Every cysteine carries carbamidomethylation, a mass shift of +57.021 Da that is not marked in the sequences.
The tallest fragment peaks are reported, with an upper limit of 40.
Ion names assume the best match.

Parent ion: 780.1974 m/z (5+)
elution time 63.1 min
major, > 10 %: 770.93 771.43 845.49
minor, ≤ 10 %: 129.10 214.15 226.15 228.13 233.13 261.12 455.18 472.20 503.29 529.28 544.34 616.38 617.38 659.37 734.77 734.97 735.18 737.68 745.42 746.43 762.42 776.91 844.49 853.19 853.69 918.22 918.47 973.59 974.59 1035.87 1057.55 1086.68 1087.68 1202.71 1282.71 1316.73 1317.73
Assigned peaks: 129.10 (y1-H2O+); 1057.55 (y9+); 228.13 (b2+); 1282.71 (y11+); 529.28 (y9++)
What it could be:
* INPYMSSPCHIEMILTEKEQIVPKPEEEVAQKK picked at isotope +1	possible
Precursor neutral mass: 3895.951 Da (M+1 peak)

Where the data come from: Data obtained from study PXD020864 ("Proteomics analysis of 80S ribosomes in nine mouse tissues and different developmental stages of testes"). The sample was taken from Mus musculus. Sample details: material: kidney; time: adult; extract: 80S ribosome (monosome) proteins. Peptides were generated by digestion with trypsin. Spectra from Orbitrap Fusion Lumos, fragmentation method HCD.